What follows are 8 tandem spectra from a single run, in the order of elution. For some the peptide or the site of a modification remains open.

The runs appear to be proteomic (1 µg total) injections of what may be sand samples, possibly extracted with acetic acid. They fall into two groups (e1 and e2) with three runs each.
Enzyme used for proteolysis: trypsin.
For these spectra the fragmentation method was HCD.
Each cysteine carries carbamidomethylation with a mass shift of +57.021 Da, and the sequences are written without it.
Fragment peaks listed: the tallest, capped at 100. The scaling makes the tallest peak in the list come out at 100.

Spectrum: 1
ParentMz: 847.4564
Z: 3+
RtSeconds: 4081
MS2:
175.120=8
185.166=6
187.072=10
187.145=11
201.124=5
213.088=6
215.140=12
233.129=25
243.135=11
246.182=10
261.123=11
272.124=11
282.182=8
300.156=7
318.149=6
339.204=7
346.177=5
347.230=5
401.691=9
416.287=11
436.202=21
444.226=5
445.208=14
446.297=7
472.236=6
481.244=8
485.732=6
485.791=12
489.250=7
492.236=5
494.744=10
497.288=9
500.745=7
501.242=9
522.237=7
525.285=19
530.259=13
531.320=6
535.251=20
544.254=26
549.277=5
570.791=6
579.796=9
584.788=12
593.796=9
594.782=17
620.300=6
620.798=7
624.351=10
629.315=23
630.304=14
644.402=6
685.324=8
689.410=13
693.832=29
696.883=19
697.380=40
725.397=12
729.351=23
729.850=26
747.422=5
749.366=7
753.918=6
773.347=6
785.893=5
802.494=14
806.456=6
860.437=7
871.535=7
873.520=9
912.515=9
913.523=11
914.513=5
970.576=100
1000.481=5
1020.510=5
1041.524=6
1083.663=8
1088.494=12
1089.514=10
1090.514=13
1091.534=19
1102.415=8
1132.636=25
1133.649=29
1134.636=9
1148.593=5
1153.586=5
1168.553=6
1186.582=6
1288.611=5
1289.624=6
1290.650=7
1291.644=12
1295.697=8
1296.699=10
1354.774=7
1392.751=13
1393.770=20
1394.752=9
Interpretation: TPHWNHLNSVAEALPALGWVTVK
Probability correct: 99%
Bonds covered: 15 of 22 | Measured neutral mass: 2539.347 Da | Order not fixed by the main ion series: T1-W4, N5-H6, L7-N8, G18-W19, V22-K23
Assignments: y4-17(2+) 215.14, y2 246.18, AEA internal 272.12, ALP internal 282.18, PALG internal 339.20, y3 347.23, GWVT internal 444.23, y4 446.30, y9(2+) 485.79, b8-17(2+) 492.24, b8(2+) 500.75, b4 522.24, PALGW internal 525.29, b9-18(2+) 535.25, b9(2+) 544.25, b10-18(2+) 584.79, b10(2+) 593.80, b11-18(2+) 620.30, b11-17(2+) 620.80, PALGWV internal 624.35, b11(2+) 629.32, b12-17(2+) 685.32, y6 689.41, b12(2+) 693.83, b13(2+) 729.35, b13(2+) 13C 729.85, b6 773.35, b14(2+) 785.89, y7 802.49, y8 873.52, y9 970.58, b8 1000.48, y10 1083.66, b10-18 1168.55, b10 1186.58, y13 1354.77
Probable co-eluting peptide: GEIPYGGFQVIDGIVK, 2+, precursor 846.46. Ions: b2 187.07, b3 300.16, y4 416.29, y6 644.40, y11 1132.64, y12 1295.70, y13 1392.75

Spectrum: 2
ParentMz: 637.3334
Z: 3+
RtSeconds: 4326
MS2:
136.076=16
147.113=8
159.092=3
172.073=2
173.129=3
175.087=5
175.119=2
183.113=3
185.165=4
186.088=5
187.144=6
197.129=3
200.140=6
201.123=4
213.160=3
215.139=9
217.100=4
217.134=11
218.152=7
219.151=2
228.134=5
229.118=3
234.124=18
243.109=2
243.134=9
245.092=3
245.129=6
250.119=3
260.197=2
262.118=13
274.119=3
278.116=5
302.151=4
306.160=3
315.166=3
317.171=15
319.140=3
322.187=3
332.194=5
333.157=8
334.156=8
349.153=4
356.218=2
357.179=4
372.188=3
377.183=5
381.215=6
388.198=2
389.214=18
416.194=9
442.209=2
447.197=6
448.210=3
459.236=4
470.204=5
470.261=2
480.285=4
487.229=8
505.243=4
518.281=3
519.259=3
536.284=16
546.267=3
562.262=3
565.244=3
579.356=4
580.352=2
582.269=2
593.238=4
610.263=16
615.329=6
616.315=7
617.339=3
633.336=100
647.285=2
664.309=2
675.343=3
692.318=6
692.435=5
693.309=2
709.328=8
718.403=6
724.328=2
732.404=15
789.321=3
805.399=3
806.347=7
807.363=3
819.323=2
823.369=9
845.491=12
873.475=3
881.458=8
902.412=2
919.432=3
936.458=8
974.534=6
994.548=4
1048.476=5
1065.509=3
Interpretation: NFANYVNIELVPFGNAK
Probability correct: 99%
Bonds covered: 15 of 16 | Measured neutral mass: 1908.978 Da | Order not fixed by the main ion series: N1-F2
Assignments: imm Y 136.08, y1 147.11, GN internal 172.07, LV-28 internal 185.17, AN internal 186.09, VP internal 197.13, y2-18 200.14, y2-17 201.12, LV internal 213.16, PF-28 internal 217.13, y2 218.15, NI internal 228.13, a2 234.12, GNA internal 243.11, IE internal 243.13, b2-17 245.09, PF internal 245.13, NY-28 internal 250.12, b2 262.12, NY internal 278.12, PFG internal 302.15, y3-17 315.17, y6(2+) 317.17, FGN internal 319.14, y3 332.19, b3 333.16, ANY internal 349.15, IEL internal 356.22, NIE internal 357.18, y4-17 372.19, NYV internal 377.18, y4 389.21, PFGN internal 416.19, b4 447.20, NIEL internal 470.26, PFGNA internal 487.23, y5-17 519.26, y5 536.28, a5 582.27, b5-17 593.24, b5 610.26, y6-17 616.32, y6 633.34, b6 709.33, y7 732.40, b7-17 806.35, b7 823.37, y8 845.49, b8-17 919.43, b8 936.46, y9 974.53, b9-17 1048.48, b9 1065.51
Probable co-eluting peptide: TLEGECEVLYTVEEIK, 3+, precursor 637.98. Ions: b2 215.14, y2 260.20, y4 518.28, y6 718.40, b7 819.32, y7 881.46, y8 994.55

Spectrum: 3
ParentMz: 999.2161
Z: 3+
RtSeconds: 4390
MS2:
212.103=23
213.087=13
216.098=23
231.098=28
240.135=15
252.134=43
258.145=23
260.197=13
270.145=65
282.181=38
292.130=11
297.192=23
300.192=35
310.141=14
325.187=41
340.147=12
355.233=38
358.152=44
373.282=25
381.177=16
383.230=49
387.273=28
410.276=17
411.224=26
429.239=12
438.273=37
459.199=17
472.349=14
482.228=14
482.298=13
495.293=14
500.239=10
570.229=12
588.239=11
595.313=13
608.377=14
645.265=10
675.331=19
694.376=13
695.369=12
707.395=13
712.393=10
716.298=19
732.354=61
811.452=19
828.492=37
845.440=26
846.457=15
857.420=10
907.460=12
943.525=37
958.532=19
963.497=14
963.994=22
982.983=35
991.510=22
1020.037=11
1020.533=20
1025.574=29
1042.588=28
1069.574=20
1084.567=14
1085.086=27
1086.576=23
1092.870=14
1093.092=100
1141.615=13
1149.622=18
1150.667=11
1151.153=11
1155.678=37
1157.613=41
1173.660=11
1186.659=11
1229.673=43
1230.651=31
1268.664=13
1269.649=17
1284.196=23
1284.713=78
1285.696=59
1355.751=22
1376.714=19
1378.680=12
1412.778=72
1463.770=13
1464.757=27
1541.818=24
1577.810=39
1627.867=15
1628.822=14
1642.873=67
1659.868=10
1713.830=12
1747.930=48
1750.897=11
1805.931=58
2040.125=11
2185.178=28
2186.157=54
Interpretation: VVTEPTALPGGLIGINSFGFGGSNTHVILK
Probability correct: 90%
Bonds covered: 13 of 29 | Measured neutral mass: 2994.626 Da | Order not fixed by the main ion series: V1-T3, P5-A7, P9-I13, G14-I15, G19-F20, G21-H26, L29-K30
Assignments: PGG internal 212.10, PTA-18 internal 252.13, y2 260.20, PTA internal 270.15, b3-18 282.18, SFG internal 292.13, b3 300.19, LPGG internal 325.19, y3 373.28, PTAL internal 383.23, b4-18 411.22, b4 429.24, PGGLI internal 438.27, y4 472.35, PGGLIG internal 495.29, b8 811.45, y10 1025.57, y22-17(2+) 1084.57, y22(2+) 1093.09, y23(2+) 1149.62, y12 1229.67, y26(2+) 1284.20, y13 1376.71, y14 1463.77, y15 1577.81, y17 1747.93, y22 2185.18

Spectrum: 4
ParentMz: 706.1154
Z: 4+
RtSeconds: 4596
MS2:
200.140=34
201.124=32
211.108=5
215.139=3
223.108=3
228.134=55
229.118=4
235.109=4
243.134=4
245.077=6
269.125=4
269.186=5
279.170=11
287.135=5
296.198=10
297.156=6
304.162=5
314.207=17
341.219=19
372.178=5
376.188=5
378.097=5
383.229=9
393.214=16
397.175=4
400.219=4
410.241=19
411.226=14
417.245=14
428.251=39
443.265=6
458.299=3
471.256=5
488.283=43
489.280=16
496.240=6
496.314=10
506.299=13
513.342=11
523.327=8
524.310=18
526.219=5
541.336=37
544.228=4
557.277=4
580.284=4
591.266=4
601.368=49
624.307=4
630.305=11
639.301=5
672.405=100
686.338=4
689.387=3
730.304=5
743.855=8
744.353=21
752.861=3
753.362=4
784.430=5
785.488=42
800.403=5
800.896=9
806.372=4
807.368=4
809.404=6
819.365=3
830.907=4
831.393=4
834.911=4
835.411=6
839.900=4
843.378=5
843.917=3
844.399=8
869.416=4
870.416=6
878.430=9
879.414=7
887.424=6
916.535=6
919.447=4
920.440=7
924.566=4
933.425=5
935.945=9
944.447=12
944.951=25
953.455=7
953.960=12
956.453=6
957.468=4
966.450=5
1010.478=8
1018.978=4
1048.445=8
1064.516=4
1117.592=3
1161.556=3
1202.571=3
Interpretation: QVADEFGVHVHGIDLSSNMLAIALER
Probability correct: 90%
Bonds covered: 10 of 25 | Measured neutral mass: 2820.432 Da | Order not fixed by the main ion series: Q1-V2, A3-D14, S16-N18, E25-R26
Assignments: a2 200.14, LS internal 201.12, b2-17 211.11, LE-28 internal 215.14, b2 228.13, ID internal 229.12, LE internal 243.13, DE internal 245.08, y2-17 287.14, y2 304.16, b4-17 397.18, y3-17 400.22, y3 417.25, y4-17 471.26, y4 488.28, b5-17 526.22, y5 601.37, y6 672.41, b13-18(2+) 686.34, b7-17 730.30, b14-18(2+) 743.86, b14-17(2+) 744.35, b14(2+) 752.86, b14(2+) 13C 753.36, y7 785.49, b15-18(2+) 800.40, b15-17(2+) 800.90, b15(2+) 809.40, b16-18(2+) 843.92, b17-18(2+) 887.42, y8 916.54, b18-18(2+) 944.45, b18-17(2+) 944.95, b18(2+) 953.46, b18(2+) 13C 953.96, b19(2+) 1018.98, b10-18 1064.52, b11-17 1202.57

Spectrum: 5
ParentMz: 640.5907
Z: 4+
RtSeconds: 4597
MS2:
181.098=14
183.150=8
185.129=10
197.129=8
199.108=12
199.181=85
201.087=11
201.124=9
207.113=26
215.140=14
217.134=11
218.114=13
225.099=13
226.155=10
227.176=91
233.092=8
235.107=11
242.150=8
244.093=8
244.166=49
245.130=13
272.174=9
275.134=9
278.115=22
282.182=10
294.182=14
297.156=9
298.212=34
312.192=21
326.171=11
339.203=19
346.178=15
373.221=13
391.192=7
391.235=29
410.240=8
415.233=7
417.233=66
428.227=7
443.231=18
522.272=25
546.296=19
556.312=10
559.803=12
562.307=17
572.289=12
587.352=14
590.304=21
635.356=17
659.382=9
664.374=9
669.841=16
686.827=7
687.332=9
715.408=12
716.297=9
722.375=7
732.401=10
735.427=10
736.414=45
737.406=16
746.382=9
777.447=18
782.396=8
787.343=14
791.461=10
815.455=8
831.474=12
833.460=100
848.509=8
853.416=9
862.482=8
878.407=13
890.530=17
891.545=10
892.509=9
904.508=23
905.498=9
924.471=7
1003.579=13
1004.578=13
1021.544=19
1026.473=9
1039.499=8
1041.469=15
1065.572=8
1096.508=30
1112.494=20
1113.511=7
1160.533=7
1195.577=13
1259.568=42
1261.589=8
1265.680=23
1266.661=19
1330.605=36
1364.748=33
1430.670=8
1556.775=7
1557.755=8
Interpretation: ILAYGDAATHPLDFAVAPTLMFPK
Probability correct: 99%
Bonds covered: 12 of 23 | Measured neutral mass: 2558.334 Da | Order not fixed by the main ion series: Y4-G5, D6-D13, F14-A15, P23-K24
Assignments: a2 199.18, y2-18 226.16, b2 227.18, AVA internal 242.15, GDA internal 244.09, y2 244.17, PTL-18 internal 294.18, b3 298.21, PTL internal 312.19, PLD internal 326.17, AVAP internal 339.20, TLM internal 346.18, y3 391.24, y7(2+) 417.23, PTLM internal 443.23, y4 522.27, PTLMF internal 590.30, y5 635.36, b13(2+) 669.84, y6 736.41, y7-18 815.46, y7 833.46, y8 904.51, y9 1003.58, y9 13C 1004.58, y19(2+) 1021.54, b15 1556.78

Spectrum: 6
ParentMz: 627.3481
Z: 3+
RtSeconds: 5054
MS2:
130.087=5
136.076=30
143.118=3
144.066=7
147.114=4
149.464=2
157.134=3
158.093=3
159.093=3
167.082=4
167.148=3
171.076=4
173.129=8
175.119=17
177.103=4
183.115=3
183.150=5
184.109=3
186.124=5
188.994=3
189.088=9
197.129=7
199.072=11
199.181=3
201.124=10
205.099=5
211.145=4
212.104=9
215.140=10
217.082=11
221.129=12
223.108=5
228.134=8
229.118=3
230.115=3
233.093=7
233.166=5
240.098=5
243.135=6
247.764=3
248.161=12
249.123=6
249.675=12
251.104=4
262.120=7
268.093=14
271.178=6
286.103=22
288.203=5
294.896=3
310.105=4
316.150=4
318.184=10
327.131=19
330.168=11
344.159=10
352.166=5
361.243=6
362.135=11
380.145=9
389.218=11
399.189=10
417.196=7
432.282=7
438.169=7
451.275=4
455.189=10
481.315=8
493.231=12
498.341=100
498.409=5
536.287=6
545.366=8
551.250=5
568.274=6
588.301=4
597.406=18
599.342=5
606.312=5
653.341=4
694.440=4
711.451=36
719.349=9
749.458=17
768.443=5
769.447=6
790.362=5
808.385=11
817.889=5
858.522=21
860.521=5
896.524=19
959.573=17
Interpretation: YSELLSDITFNVPILR
Probability correct: 99%
Bonds covered: 12 of 15 | Measured neutral mass: 1879.022 Da | Order not fixed by the main ion series: Y1-S2, S6-D7, P13-I14
Assignments: imm Y 136.08, y1-17 158.09, LS-28 internal 173.13, y1 175.12, LS-18 internal 183.12, PI-28 internal 183.15, VP internal 197.13, LS internal 201.12, PI internal 211.15, IT internal 215.14, TF-28 internal 221.13, a2 223.11, DI internal 229.12, b2-18 233.09, EL internal 243.14, TF internal 249.12, y4(2+) 249.68, b2 251.10, FN internal 262.12, y2-17 271.18, y2 288.20, LSD internal 316.15, SEL internal 330.17, b3-18 362.14, b3 380.15, y4-17 481.32, b4 493.23, y4 498.34, b5-18 588.30, y5 597.41, b5 606.31, y6 711.45, b7-18 790.36, b7 808.39, y7 858.52, y8 959.57
Probable co-eluting peptide: DTSLPNDQLFGFLAITK, 3+, precursor 627.33. Ions: y1 147.11, b2 217.08, y2 248.16, y3 361.24, b4 417.20, y4 432.28, y5 545.37, y7 749.46, y8 896.52

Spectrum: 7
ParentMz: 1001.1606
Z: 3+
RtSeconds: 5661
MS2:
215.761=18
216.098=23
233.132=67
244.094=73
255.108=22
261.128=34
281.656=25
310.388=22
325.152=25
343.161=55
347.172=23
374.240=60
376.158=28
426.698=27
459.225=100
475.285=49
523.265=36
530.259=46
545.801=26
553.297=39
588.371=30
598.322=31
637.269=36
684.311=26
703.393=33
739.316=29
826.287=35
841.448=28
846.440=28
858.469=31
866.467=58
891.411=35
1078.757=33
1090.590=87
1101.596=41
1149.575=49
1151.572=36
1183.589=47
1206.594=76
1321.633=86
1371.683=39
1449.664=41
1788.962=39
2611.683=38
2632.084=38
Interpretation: M(+15.99)LDNFPDNLHPMAQFIAAIAALNNESK
Probability correct: 90%
Bonds covered: 7 of 26 | Measured neutral mass: 3000.460 Da | Order not fixed by the main ion series: M1-L2, N4-F5, P6-H10, P11-I16, A17-I19, L22-K27
Assignments: a2 233.13, b2 261.13, b3 376.16, y4-18 459.23, b5 637.27, y8 846.44, y11 1101.60, b21(2+) 1149.58, y17 1788.96

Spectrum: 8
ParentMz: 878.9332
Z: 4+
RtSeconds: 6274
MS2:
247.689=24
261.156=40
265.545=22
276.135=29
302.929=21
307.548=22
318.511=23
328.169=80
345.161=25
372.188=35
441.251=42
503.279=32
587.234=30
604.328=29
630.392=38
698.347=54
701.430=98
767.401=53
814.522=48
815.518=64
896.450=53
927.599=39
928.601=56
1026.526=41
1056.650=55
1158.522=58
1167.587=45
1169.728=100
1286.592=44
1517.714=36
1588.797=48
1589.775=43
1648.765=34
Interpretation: INAQGNVLSQWTLPMVLMTEQDFEYTLENK
Probability correct: 60%
Measured neutral mass: 3511.704 Da
Assignments: y2 261.16, PMV internal 328.17, y3-18 372.19, LPMV internal 441.25, y4 503.28, y5 604.33, y6 767.40, y7 896.45, y9 1158.52, y10 1286.59